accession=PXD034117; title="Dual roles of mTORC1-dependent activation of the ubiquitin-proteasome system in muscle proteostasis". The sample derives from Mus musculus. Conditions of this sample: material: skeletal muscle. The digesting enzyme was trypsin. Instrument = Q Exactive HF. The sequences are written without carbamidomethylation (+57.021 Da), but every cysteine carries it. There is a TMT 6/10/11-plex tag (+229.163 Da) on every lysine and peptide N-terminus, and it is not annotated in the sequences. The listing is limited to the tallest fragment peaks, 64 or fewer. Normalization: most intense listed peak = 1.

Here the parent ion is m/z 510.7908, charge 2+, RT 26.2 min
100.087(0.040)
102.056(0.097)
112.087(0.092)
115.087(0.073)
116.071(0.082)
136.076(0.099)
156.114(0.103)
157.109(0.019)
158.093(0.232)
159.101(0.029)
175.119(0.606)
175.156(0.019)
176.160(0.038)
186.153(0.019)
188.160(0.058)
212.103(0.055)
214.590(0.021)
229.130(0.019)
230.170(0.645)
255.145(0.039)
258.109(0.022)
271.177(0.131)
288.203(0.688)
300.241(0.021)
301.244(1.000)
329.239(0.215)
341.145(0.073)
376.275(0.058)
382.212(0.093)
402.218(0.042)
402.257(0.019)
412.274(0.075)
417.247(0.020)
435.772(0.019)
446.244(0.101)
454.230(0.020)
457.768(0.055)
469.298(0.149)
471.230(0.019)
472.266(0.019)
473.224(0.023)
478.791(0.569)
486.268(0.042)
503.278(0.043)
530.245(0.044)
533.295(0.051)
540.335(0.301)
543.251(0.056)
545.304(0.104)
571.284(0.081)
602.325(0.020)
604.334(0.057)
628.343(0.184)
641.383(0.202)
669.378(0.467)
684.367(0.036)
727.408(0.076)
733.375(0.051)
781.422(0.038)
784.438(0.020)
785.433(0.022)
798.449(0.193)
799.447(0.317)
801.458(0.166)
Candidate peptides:
* VM(ox)GAELR	fair, 70%
* VM(ox)GAEIR	speculative, 30%
Annotated peaks for the first candidate:
y1 175.119
y2 288.203
y3 417.247
y5 545.304
b1 329.239
b3 533.295
b4 604.334
b5 733.375
y1-18 157.109
y1-17 158.093
y2-17 271.177
y6-64 628.343
b2-64 412.274
b3-64 469.298
b4-64 540.335
b5-64 669.378
a1 301.244
precursor-64^2 478.791
int(GAE) 258.109
imm E 102.056
imm R-17 112.087
intact tag 230.170